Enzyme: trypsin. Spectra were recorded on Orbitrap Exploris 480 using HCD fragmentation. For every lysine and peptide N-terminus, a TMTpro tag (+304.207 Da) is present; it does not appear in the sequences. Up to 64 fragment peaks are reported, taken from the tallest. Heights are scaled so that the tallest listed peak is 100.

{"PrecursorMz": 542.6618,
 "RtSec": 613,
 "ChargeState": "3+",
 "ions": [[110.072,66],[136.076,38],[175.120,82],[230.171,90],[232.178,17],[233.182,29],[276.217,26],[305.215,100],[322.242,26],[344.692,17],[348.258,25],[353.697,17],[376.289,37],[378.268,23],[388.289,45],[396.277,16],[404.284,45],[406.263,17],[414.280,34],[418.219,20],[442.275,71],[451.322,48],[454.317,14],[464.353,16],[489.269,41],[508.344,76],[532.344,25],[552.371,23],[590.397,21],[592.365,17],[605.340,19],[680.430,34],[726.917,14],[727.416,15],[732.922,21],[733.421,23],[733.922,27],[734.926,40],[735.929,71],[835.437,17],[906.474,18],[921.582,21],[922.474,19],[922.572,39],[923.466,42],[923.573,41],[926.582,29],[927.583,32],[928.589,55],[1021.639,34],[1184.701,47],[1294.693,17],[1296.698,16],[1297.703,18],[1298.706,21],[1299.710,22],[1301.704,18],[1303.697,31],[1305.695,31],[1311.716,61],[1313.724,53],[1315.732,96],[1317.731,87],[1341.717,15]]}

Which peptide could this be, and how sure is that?
HYTEAIKR
Confidence: very strong, 99%

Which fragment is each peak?
110.072 is imm H, 136.076 is imm Y, 175.120 is y1, 305.215 is intact tag, 344.692 is b3-H2O 2+, 353.697 is b3 2+, 396.277 is y4 2+, 414.280 is a1, 418.219 is b4 2+, 442.275 is b1, 590.397 is y2-NH3, 605.340 is b2, 835.437 is b4, 906.474 is b5, 1021.639 is y6, 1184.701 is y7

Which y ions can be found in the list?
y1, y4, y6 and y7.

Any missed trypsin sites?
1 found, after K7.